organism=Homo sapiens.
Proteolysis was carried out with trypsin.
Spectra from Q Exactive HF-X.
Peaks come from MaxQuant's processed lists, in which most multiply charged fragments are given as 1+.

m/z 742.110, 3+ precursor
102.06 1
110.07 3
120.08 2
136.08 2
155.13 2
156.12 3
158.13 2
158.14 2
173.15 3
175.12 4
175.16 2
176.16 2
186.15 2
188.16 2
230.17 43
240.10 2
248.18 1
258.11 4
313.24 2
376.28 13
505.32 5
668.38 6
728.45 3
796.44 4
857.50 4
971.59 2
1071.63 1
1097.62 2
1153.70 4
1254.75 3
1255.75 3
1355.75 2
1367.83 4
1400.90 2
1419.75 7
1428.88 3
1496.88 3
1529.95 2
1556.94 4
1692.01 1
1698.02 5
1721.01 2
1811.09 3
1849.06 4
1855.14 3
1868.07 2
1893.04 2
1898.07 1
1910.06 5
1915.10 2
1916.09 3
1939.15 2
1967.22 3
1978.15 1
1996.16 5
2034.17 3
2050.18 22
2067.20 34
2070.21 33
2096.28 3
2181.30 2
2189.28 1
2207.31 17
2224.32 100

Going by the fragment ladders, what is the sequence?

The neutral mass is 2223.308 Da for the 3+ precursor at m/z 742.110.

In the y series, reading runs from the C-terminus and begins at water plus a proton (19.018):
y1 376.28: +357.26 = K(+229.16)
y2 505.32: +129.04 = E
y3 668.38: +163.06 = Y
y4 796.44: +128.06 = Q
y5 1153.70: +357.26 = K(+229.16)
y6 1254.75: +101.05 = T
y7 1367.83: +113.08 = L/I
y8 1496.88: +129.05 = E
y10 1967.22: +470.34 = a gap that may be K(+229.16) + L/I (this step gives no order)
The whole peptide (MH+) lies 257.10 above the last y ion, matching a gap that may be C(+57.02) + P, or E + Q (this step gives no order)

b series read N-terminus first; origin at a proton (1.007):
b2 258.11: +257.10 = a gap that may be A + W, or C(+57.02) + P, or E + Q (this step gives no order)
b4 728.45: +470.34 = a gap that may be K(+229.16) + L/I (this step gives no order)
b5 857.50: +129.05 = E
b7 1071.63: +214.13 = a gap that may be L/I + T (this step gives no order)
b8 1428.88: +357.25 = K(+229.16)
b9 1556.94: +128.06 = Q
b11 1849.06: +292.12 = a gap that may be E + Y (this step gives no order)
From: last b ion; to: whole peptide (MH+ - H2O); difference: 357.24 = K(+229.16)

What the steps support is {257.10}{470.34}ELTK(tmt)QYEK(tmt); they leave the rest open. Leu and Ile weigh the same, so both are written L.

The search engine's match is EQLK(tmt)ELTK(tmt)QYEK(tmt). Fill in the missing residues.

257.10 Da is EQ, whose residues add up to 257.101.
470.34 Da is LK(tmt), whose residues add up to 470.342.
Its calculated mass is 2223.308 Da, and the precursor gives 2223.308.

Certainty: secure
Fragment ions: {"a1": 102.06, "immonium Y": 136.08, "cleaved tag": 230.17, "b2-H2O": 240.10, "b2": 258.11, "y1": 376.28, "y2": 505.32, "y3": 668.38, "b4": 728.45, "y4": 796.44, "b5": 857.50, "b7": 1071.63, "y5": 1153.70, "y6": 1254.75, "y6 13C": 1255.75, "y7": 1367.83, "a8": 1400.90, "b8": 1428.88, "y8": 1496.88, "b9": 1556.94, "b11": 1849.06, "y10": 1967.22, "precursor": 2224.32}